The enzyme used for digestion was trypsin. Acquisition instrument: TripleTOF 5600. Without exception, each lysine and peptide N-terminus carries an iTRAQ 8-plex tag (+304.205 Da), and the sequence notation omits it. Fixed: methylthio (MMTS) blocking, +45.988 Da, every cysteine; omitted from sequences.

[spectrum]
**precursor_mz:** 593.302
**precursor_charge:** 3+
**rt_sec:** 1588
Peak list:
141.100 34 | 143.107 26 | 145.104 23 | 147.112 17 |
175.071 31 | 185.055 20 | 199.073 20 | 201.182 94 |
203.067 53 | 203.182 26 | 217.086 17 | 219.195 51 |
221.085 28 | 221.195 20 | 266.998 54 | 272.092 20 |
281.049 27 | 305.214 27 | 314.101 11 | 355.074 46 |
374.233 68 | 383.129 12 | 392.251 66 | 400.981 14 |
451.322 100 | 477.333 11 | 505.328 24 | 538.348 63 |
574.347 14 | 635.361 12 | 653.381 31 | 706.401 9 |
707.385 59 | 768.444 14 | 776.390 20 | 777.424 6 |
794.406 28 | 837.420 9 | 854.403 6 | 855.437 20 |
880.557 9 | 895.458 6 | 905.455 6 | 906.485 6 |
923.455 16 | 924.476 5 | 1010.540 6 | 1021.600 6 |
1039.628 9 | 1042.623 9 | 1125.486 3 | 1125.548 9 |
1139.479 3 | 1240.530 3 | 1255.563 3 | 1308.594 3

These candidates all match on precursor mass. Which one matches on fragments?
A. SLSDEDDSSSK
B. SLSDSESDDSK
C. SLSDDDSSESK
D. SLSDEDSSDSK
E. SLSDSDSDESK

It is B, SLSDSESDDSK.

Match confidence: near certain
Fragment assignments: 451.322 y1, 392.251 b1, 538.348 y2, 707.385 b4, 653.381 y3, 794.406 b5, 305.214 tag ion, 505.328 b2, 855.437 y5, 923.455 b6, 574.347 b3-H2O, 635.361 y3-H2O, 477.333 a2, 837.420 y5-H2O, 905.455 b6-H2O, 1240.530 b9, 1255.563 y9-H2O